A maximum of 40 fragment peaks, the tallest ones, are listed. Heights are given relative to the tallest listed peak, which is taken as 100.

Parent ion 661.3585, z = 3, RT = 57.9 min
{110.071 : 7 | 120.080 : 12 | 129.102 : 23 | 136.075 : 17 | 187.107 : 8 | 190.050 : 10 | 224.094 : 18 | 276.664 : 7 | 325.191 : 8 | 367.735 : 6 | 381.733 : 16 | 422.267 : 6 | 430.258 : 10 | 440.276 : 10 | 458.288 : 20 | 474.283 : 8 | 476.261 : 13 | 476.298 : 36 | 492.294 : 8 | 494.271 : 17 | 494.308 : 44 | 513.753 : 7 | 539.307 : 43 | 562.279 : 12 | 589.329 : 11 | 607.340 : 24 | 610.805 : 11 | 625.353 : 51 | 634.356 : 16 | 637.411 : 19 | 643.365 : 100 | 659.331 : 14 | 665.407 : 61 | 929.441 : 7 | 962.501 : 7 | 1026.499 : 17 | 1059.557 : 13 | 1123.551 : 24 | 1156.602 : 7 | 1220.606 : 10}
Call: ARNLPLPPPPPPRGGDLM[Oxidation]A
Confidence in the match: 90%
Modified residues: oxidation on M18; Chemical formula: C88H144N26O24S; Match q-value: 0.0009; Protein: Heterogeneous nuclear ribonucleoprotein K (HNRNPK, P61978); Protein positions: 304-322; Order taken from the database: A1-P5, P11-A19
Annotation:
929.441	y9+
1026.499	y10+
513.753	y10++
1123.551	y11+
562.279	y11++
1220.606	y12+
610.805	y12++
659.331	y13++
276.664	b5++
665.407	b6+
381.733	b7++
430.258	b8++
962.501	y10-CH4SO+
1059.557	y11-CH4SO+
1156.602	y12-CH4SO+
637.411	a6+

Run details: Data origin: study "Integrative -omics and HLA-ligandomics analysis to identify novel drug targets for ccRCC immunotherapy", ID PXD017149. Sample from Homo sapiens. Sample conditions: material: tumor tissue; clinical group: clear cell renal cell carcinoma; extract: HLA class II peptides (Tü39 and L243 immunoprecipitation). These peptides were analyzed without prior protease digestion. Spectra from LTQ Orbitrap, fragmentation method HCD.